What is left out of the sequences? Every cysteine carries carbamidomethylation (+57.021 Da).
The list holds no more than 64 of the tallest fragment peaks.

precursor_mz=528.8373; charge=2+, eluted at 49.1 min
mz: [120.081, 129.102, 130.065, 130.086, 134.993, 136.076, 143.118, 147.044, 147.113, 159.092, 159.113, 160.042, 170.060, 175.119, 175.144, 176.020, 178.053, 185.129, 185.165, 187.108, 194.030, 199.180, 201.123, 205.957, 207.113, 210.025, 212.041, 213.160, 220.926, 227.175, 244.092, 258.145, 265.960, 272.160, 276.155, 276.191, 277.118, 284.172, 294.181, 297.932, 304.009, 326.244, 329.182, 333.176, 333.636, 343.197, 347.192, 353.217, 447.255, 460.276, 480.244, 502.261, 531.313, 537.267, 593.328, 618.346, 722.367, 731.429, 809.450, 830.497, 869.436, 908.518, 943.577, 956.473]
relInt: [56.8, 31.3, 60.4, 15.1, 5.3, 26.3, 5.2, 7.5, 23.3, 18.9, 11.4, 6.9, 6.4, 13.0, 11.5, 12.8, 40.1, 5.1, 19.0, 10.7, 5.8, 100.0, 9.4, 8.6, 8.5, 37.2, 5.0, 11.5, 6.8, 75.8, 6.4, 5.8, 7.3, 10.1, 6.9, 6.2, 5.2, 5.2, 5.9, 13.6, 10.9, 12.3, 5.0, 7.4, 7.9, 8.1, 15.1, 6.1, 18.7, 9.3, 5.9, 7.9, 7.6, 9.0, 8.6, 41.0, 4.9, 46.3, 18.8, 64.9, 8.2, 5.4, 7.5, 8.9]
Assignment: LLVLSALAEK 99%
Elemental formula: C49H89N11O14; Calculated monoisotopic mass: 1055.6590 Da; Mass error: +0.9 ppm; Share of listed intensity explained: 49%; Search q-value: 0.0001; Protein match: tRNA (guanosine(18)-2'-O)-methyltransferase TARBP1 (TARBP1, Q13395); Residues: 230-239; Measured neutral mass: 1055.660 Da
Peak annotations: 199.180 (a2) | 227.175 (b2) | 830.497 (y8) | 731.429 (y7) | 618.346 (y6) | 129.102 (y1-H2O) | 147.113 (y1) | 185.165 (int. LV-CO) | 347.192 (y3) | 130.086 (y1-NH3) | 326.244 (b3) | 213.160 (int. LV) | 272.160 (int. LSA) | 201.123 (int. LS) | 460.276 (y4) | 343.197 (int. SALA) | 531.313 (y5) | 943.577 (y9) | 276.155 (y2) | 258.145 (y2-H2O) | 185.129 (int. AL) | 329.182 (y3-H2O)
Likely co-fragmented peptide: VSFELFADK/2 at m/z 528.27, with 187.108 (b2) | 333.176 (y3) | 480.244 (y4) | 593.328 (y5) | 722.367 (y6) | 869.436 (y7) | 956.473 (y8)

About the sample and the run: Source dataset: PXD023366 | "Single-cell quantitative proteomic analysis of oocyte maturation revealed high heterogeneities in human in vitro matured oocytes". The sample was prepared from Homo sapiens. Single oocytes lysed in RapiGest, reduced with DTT, alkylated with iodoacetamide, digested with trypsin, desalted on StageTips; label-free LC-MS/MS on a Q Exactive HF. Conditions of this sample: material: oocyte (single cell); time: germinal vesicle stage; treatment: none (immature). Digestion protease: trypsin. Precursors were fragmented using HCD; instrument: Q Exactive HF.